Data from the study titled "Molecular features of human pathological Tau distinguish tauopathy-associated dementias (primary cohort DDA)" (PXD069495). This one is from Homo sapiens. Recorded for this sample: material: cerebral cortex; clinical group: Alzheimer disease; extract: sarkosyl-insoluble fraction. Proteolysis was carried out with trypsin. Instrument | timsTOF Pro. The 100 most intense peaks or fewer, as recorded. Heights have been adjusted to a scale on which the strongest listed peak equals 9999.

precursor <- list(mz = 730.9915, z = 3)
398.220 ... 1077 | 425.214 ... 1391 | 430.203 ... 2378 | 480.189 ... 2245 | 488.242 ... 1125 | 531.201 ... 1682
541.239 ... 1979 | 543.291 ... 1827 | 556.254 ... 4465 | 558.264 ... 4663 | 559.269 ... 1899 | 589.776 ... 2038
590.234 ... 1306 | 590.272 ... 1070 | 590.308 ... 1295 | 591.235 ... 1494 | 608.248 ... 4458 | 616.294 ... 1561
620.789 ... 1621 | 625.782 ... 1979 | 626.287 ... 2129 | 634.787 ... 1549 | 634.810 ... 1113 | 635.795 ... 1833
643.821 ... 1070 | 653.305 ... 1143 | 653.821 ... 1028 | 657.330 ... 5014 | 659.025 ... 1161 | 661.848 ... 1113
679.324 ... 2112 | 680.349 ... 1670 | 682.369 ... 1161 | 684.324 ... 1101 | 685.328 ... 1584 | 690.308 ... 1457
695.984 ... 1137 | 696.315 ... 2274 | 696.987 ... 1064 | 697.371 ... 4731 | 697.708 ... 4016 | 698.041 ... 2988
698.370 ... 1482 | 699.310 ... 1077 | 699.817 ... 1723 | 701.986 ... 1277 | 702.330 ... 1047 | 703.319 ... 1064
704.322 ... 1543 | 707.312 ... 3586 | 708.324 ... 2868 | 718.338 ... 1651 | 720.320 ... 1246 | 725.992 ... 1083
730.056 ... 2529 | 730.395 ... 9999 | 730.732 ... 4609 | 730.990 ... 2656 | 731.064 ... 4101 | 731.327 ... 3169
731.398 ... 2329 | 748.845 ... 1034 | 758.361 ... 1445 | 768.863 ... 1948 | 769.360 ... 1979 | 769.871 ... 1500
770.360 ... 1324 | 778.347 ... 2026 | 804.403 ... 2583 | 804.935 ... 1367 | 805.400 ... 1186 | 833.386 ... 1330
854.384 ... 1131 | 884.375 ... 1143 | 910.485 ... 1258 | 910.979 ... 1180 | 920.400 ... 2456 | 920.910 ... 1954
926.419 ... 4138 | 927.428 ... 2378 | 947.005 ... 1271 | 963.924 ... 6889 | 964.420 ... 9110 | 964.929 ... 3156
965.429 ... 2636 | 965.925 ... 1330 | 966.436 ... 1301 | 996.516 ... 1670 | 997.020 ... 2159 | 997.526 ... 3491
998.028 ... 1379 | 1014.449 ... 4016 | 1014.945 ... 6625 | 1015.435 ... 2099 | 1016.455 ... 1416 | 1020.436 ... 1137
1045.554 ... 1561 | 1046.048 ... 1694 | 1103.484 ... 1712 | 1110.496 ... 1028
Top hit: YTSC[Propionamide]ETGFKDGDLFMSYR, almost certain, 99%
Mods: propionamide on C4; Formula: C96H139N23O32S2; Precursor error: +5.9 ppm; Measured neutral mass: 2189.953 Da; Residues whose order the peaks leave open: G7-F8, D10-L13, S16-R18
Peaks accounted for:
mz,ion
425.214,y3
556.254,y4
616.294,y10^2
703.319,y5
718.338,y12^2
730.990,p^3
731.327,p^3 13C
768.863,y13^2
769.360,y13^2 13C
833.386,y14^2
920.400,y15^2
920.910,y15^2 13C
963.924,y16^2
964.420,y16^2 13C
964.929,y16^2 13C2
965.429,y16^2 13C3
1014.449,y17^2
1014.945,y17^2 13C
1103.484,y9